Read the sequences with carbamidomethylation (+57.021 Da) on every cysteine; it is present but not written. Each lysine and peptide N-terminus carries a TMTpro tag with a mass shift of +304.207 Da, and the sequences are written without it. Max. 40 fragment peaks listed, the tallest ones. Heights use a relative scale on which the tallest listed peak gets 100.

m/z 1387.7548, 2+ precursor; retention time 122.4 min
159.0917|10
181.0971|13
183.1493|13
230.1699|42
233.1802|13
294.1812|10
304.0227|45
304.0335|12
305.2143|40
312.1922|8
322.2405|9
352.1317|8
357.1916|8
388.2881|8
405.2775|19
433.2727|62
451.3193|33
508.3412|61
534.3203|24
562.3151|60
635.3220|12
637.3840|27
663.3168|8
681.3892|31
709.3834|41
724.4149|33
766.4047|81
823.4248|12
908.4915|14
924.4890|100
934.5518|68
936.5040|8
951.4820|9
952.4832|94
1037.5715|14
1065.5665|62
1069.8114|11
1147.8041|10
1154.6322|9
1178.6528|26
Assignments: y1 451.3193 | y2 508.3412 | y3 637.3840 | y4 724.4149 | y6 934.5518 | y8 1154.6322 | b1 433.2727 | b2 562.3151 | b3 709.3834 | b4 766.4047 | b5 952.4832 | b6 1065.5665 | b7 1178.6528 | a1 405.2775 | a2 534.3203 | a3 681.3892 | a5 924.4890 | a6 1037.5715 | IPT-H2O internal 294.1812 | IPT internal 312.1922 | MGY internal 352.1317 | GWI internal 357.1916 | PTLMGY internal 663.3168 | imm W 159.0917 | whole tag 305.2143
Suggested sequence: QEFGWIIPTLMGYPLSEGK [99%]
Calculated mass: 2773.5010 Da
Protein: Carboxylesterase 1D (Ces1d, P16303)
Residues: 352-370
Observed mass: 2773.495 Da
Residues the ladder does not order: P8-M11, G12-Y13, P14-L15

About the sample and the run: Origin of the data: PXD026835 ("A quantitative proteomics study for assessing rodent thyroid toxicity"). Sample source (organism): Rattus norvegicus. Tissue lysed in RIPA buffer with inhibitors; SP3 digestion with trypsin; TMTpro 16-plex labelling; two fractions; nano-LC (UltiMate 3000, NanoMate ESI) on Q Exactive HF, top-15 data-dependent acquisition. Recorded for this sample: strain: Wistar (RjHan:WI), male; material: liver; fraction: 1. The proteins underwent trypsin digestion. Instrument used: Q Exactive HF. Fragmentation used: HCD.